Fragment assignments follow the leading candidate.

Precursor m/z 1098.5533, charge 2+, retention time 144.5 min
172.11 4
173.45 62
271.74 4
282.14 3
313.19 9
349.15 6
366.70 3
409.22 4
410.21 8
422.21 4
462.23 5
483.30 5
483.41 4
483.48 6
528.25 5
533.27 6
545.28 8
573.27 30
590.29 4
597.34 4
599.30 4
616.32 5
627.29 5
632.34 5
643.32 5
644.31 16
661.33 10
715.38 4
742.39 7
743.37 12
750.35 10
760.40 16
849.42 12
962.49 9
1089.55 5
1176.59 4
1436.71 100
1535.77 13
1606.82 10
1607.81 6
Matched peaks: y13 = 1436.71, b5-NH3 = 573.27, b6-NH3 = 644.31, b7 = 760.40, y14 = 1535.77, b7-NH3 = 743.37, y8 = 849.42, y15 = 1606.82, y7 = 750.35, b6 = 661.33, b3 = 313.19, y9 = 962.49, b4-NH3 = 410.21, b7-H2O = 742.39, NYA internal = 349.15, b6-H2O = 643.32, ALNY internal = 462.23, parent-H2O 2+ = 1089.55, b4-H2O = 409.22, y11 = 1176.59, y4 = 422.21, b5 = 590.29, a2 = 172.11
Potential peptides:
- QALNYAVPYDVIVNDVMSGK (high)
Modified residues: none
Calculated mass: 2195.0933 Da
Share of listed intensity explained: 68%
Cleavages seen: 9 of 19
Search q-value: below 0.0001
Order not shown by the fragments: Q1-L3, N4-Y5, P8-Y9, D10-V11, N14-V16, M17-K20

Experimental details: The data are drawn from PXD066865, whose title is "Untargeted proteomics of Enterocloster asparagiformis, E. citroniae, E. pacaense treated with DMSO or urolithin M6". Experimental condition: material: cell lysate; treatment: vehicle (DMSO); time: 4 h. Digestion: trypsin. Spectra were acquired on Orbitrap Fusion.